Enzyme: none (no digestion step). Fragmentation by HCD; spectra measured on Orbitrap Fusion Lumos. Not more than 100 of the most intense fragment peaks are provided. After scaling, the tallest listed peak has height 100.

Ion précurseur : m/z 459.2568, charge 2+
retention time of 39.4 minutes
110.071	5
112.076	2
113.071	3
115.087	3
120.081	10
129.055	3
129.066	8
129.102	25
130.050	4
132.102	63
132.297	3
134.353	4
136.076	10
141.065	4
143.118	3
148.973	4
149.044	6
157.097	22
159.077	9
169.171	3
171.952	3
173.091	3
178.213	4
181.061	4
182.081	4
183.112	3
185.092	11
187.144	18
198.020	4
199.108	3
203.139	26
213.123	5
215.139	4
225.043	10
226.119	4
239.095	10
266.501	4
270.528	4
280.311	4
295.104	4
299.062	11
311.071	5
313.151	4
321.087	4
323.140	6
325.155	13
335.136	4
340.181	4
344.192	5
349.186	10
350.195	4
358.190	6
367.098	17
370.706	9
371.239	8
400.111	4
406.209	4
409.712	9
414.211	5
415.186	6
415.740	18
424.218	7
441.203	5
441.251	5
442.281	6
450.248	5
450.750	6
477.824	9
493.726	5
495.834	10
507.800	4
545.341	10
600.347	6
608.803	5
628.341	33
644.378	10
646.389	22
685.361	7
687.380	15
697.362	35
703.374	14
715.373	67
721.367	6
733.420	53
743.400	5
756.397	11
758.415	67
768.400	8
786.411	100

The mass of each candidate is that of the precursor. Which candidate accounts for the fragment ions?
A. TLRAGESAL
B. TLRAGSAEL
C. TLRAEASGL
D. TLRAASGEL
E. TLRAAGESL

The answer is A.

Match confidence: 0.99
Fragment matches: y1 (132.102), y2 (203.139), y7 (703.374), b2 (215.139), b3 (371.239), b4 (442.281), b6 (628.341), b7 (715.373), b7(2+) (358.190), b8 (786.411), y7-H2O (685.361), b7-H2O (697.362), b7-H2O(2+) (349.186), b8-H2O (768.400), a2 (187.144), a6 (600.347), a7 (687.380), a8 (758.415), parent-H2O(2+) (450.248), int. AG (129.066), int. SA-H2O (141.065), int. SA (159.077), int. RAGE (414.211), parent-H2O(2+) iso1 (450.750)